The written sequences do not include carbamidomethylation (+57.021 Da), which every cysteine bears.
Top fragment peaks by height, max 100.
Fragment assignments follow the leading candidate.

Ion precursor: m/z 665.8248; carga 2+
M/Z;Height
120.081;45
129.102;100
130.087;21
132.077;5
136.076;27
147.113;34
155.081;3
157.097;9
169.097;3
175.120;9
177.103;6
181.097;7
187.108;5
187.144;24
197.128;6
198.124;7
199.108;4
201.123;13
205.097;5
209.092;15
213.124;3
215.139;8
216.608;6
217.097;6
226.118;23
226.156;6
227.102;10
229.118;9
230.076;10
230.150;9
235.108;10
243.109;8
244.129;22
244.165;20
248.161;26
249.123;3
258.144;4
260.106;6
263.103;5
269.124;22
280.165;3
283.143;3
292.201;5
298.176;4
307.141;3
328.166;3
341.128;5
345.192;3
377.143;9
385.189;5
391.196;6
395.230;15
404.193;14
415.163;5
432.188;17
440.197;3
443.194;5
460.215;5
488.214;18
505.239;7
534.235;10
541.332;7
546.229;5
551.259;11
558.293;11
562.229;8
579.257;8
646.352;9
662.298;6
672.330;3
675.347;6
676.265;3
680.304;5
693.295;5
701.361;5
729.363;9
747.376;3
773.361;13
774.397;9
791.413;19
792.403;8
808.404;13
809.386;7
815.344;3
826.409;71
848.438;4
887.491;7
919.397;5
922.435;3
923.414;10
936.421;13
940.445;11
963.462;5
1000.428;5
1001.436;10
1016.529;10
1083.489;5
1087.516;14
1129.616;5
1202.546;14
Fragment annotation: y1 +K = 147.113; y2 +T = 248.161; y3 +F = 395.230; y4 +Y = 558.293; y5 +N = 672.330; y6 +G = 729.363; y7 +P = 826.409; y8 +N = 940.445; y9 +F = 1087.516; y10 +N[Deamidated] = 1202.546; b2 +KN[Deamidated] = 244.129; b3 +F = 391.196; b4 +N = 505.239; b7 +PGN = 773.361; b8 +Y = 936.421; b9 +F = 1083.489; y1-18 = 129.102; y1-17 = 130.087; y2-18 = 230.150; y7-18 = 808.404; y7-17 = 809.386; y8-18 = 922.435; b2-18 = 226.118; b2-17 = 227.102; b4-17 = 488.214; b8-17 = 919.397; int(PG) = 155.081; int(N[Deamidated]F-28) = 235.108; int(FT) = 249.123; int(N[Deamidated]F) = 263.103; int(NPG) = 269.124; int(N[Deamidated]FN) = 377.143; int(PGNY) = 432.188; int(PGNYF) = 579.257; int(PGNYFT) = 680.304; imm. F = 120.081; imm. Y = 136.076
Proposed sequence: KN[Deamidated]FNPGNYFTK
Assignment confidence: almost certain
Also possible: none
Formula: C62H87N15O18
Calculated monoisotopic mass: 1329.6354 Da
Precursor error: -0.2 ppm
Bonds covered: 10 of 10

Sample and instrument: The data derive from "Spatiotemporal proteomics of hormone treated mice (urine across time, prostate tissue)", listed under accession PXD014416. The sample originates from Mus musculus. The sample: material: prostate; treatment: untreated; time: 8 weeks. Proteolytic enzyme: trypsin. For these measurements the instrument was Q Exactive and fragmentation was done by HCD.